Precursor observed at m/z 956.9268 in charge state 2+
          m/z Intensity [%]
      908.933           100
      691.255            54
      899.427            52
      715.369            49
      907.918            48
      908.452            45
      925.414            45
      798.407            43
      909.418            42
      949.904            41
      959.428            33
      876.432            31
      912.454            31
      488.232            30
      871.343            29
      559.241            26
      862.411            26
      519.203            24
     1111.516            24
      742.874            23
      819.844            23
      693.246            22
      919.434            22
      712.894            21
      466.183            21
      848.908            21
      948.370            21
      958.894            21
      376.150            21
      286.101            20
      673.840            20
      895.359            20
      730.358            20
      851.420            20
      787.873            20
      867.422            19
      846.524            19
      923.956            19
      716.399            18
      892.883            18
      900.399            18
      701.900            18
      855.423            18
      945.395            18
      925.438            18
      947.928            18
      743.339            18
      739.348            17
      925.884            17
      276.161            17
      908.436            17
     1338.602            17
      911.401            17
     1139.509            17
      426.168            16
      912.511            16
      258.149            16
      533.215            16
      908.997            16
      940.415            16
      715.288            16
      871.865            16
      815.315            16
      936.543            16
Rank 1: M(ox)LDAEDIVNT(ph)ARPDEK
Reliability: fairly confident
Theoretical neutral mass: 1911.8285 Da
Error: +5.5 ppm
Matched intensity: 14%
Bonds covered: 4 of 15
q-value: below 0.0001
Species: Homo sapiens
Measured neutral mass: 1911.839 Da
Order not shown by the fragments: M1-D3, A4-D6, I7-T10, A11-R12, P13-K16
Assignments: 376.150 -> b3 | 488.232 -> y4 | 691.255 -> b6 | 715.369 -> y6 | 798.407 -> y7-H3PO4 | 912.454 -> y8-H3PO4

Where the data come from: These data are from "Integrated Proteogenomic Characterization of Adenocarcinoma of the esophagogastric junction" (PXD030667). The sample was sourced from Homo sapiens. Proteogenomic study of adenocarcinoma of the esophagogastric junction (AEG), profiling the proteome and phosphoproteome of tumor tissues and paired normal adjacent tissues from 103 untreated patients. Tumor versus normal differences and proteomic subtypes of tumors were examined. The digesting enzyme was trypsin. Which instrument? autoflex.